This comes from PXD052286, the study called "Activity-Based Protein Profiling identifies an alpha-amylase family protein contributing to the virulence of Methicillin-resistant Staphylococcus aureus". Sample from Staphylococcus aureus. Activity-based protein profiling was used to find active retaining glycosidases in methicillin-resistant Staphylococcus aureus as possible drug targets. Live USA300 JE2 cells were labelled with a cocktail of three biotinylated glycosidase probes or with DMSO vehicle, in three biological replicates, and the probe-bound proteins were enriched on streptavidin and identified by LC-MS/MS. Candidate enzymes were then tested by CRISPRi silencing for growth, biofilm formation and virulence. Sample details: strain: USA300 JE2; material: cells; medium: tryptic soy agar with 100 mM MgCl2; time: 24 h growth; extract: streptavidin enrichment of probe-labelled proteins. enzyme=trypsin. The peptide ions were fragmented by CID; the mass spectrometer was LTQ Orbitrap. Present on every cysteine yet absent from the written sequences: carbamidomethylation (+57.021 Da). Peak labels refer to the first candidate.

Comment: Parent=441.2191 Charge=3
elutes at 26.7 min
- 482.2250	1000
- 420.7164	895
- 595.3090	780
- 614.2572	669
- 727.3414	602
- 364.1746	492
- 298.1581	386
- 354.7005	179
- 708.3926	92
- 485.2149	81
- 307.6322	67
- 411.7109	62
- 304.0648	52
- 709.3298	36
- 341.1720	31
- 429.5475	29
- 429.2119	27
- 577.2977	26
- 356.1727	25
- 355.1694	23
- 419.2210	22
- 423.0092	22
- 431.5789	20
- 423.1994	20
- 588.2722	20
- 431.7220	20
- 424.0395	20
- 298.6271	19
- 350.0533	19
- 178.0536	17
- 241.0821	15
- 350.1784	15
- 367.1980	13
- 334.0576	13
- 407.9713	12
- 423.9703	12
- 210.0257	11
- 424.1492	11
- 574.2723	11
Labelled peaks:
y3 +GYK: 367.1980
y4 +N(deam): 482.2250
y5 +L: 595.3090
y5^2: 298.1581
y6 +L: 708.3926
y6^2: 354.7005
y7^2 +E: 419.2210
b3 +HFA: 356.1727
b4 +E: 485.2149
b5 +E: 614.2572
b5^2: 307.6322
b6 +L: 727.3414
b6^2: 364.1746
b7^2 +L: 420.7164
b10^2 +N(deam)GY: 588.2722
b5-18^2: 298.6271
b6-18: 709.3298
b6-18^2: 355.1694
b7-18^2: 411.7109
Putative peptide: HFAEELLN(deam)GYK (confidence 99%)
Elemental formula: C61H88N14O19 | Calculated mass: 1320.6350 Da | Precursor mass error: +0.3 ppm | Explained intensity: 93% | Bond coverage: 7 of 10 | Neutral mass: 1320.635 Da | Order not fixed by the main ion series: H1-A3, G9-Y10